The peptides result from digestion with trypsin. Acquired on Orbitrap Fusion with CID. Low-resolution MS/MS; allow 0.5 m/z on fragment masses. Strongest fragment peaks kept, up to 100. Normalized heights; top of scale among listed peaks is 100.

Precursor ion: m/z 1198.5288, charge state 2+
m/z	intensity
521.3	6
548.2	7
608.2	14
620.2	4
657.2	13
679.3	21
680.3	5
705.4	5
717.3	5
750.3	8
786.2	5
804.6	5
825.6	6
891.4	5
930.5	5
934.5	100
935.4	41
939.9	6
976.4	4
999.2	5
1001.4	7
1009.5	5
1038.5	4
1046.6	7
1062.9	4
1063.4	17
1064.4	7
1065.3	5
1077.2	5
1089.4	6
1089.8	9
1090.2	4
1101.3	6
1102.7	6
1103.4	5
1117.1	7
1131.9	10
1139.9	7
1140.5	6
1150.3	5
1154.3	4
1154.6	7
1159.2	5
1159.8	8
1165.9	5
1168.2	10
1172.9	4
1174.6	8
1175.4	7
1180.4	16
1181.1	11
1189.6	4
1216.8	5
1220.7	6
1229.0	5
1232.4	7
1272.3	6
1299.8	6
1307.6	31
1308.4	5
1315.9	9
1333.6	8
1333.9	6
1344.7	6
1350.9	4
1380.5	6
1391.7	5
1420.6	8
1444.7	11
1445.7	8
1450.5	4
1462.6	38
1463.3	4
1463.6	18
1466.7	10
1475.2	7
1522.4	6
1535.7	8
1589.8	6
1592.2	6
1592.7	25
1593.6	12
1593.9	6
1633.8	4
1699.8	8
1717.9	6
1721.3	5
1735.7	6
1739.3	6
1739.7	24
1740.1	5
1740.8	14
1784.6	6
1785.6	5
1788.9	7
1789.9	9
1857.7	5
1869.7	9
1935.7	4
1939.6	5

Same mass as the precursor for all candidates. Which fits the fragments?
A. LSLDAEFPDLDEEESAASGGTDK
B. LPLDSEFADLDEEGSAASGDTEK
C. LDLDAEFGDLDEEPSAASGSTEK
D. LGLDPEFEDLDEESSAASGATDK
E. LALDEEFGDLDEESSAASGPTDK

Selected: C, LDLDAEFGDLDEEPSAASGSTEK.

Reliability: 99%
Interpreted peaks: y_5 = 521.3, y_6 = 608.2, b_6 = 657.2, y_7 = 679.3, y_7 isotope = 680.3, y_8 = 750.3, y_10 = 934.5, y_10 isotope = 935.4, b_9 = 976.4, y_11 = 1063.4, y_11 isotope = 1064.4, y_12-H2O = 1174.6, prec-H2O++ = 1189.6, y_13 = 1307.6, b_12 = 1333.6, y_14 = 1420.6, b_13-H2O = 1444.7, b_13-H2O isotope = 1445.7, b_13 = 1462.6, y_15 = 1535.7, y_16 = 1592.7, y_16 isotope = 1593.6, b_16-H2O = 1699.8, b_16 = 1717.9, y_17 = 1739.7, b_17 = 1788.9, b_17 isotope = 1789.9